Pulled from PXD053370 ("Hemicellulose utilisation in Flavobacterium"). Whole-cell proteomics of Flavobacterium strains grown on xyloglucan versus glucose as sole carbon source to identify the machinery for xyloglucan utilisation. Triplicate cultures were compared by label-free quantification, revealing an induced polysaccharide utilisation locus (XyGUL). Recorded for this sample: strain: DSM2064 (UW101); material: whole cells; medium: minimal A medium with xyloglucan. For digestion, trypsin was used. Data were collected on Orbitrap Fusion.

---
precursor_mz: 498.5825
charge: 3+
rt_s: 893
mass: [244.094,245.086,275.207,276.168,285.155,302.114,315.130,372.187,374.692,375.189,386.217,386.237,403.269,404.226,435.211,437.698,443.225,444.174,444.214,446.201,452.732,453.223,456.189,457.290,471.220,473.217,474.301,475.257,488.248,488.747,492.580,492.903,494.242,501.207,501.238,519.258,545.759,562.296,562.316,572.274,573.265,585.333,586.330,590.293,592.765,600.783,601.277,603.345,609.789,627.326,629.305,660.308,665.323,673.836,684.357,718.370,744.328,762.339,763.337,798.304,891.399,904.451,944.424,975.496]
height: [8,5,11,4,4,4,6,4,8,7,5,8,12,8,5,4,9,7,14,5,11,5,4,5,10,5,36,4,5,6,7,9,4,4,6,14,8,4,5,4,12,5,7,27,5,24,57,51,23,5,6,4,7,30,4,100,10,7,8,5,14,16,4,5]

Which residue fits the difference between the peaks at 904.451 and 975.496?
The separation is 71.045, consistent with alanine (A) at residue mass 71.037.

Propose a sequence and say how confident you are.
FKQDAWDEAQKK
Confidence: high, 99%
Lower-ranked matches: none

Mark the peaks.
718.370: y6; 601.277: b10-H2O(2+); 603.345: y5; 474.301: y4; 673.836: y11(2+); 590.293: b5; 600.783: y10-H2O(2+); 609.789: y10(2+); 904.451: y7; 891.399: b7; 444.214: y7-NH3(2+); 519.258: b4; 403.269: y3; 573.265: b5-NH3; 452.732: y7(2+); 275.207: y2; 443.225: KQDA internal; 492.903: parent-NH3(3+); 244.094: QD internal; 386.237: y3-NH3; 545.759: y9(2+); 404.226: b3; 492.580: parent-H2O(3+); 444.174: DEAQ internal; 665.323: b11-H2O(2+); 315.130: QDA internal; 501.238: b4-H2O; 446.201: b7(2+); 386.217: b3-H2O; 585.333: y5-H2O; 975.496: y8; 488.248: y8(2+); 501.207: QDAW internal; 572.274: b5-H2O; 372.187: KQD internal; 562.296: a5; 276.168: b2; 302.114: WD internal

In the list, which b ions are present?
b2, b3, b4, b5 and b7.

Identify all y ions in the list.
y2, y3, y4, y5, y6, y7, y8, y9, y10 and y11.